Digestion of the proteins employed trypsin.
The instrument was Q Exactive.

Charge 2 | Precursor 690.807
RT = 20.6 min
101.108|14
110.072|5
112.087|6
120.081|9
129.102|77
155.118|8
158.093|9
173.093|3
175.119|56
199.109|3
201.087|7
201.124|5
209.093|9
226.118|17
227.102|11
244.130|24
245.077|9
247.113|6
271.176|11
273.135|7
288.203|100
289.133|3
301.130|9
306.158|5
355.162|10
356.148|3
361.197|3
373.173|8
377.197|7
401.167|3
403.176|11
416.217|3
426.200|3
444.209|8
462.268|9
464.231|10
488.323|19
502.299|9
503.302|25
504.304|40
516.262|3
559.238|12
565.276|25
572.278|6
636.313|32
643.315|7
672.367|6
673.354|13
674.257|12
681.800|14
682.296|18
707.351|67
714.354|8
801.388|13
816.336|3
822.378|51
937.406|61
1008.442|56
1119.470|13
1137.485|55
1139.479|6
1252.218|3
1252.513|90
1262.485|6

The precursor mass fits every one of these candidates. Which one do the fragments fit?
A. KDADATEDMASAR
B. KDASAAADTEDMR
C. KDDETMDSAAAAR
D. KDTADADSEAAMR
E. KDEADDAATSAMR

KDEADDAATSAMR (E). b and y ion matches: 4 for A, 5 for B, 4 for C, 7 for D and 18 for E.

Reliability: almost certain
Peaks accounted for: y12 at 1252.513, y7 at 707.351, y9 at 937.406, y10 at 1008.442, y1 at 175.119, y11 at 1137.485, y8 at 822.378, y6 at 636.313, y5 at 565.276, b2 at 244.130, precursor-NH3²⁺ at 682.296, b2-H2O at 226.118, a1 at 101.108, precursor-H2O²⁺ at 681.800, y11-H2O at 1119.470, b5 at 559.238, b6 at 674.257, b2-NH3 at 227.102, y8-NH3²⁺ at 403.176, b3-H2O at 355.162, y4 at 464.231, DE internal at 245.077, y1-NH3 at 158.093, b3 at 373.173, b4 at 444.209, y3 at 377.197, EA internal at 201.087, imm. R-NH3 at 112.087, y2 at 306.158, b3-NH3 at 356.148, b8 at 816.336, a4 at 416.217, AT internal at 173.093, b4-H2O at 426.200, y2-NH3 at 289.133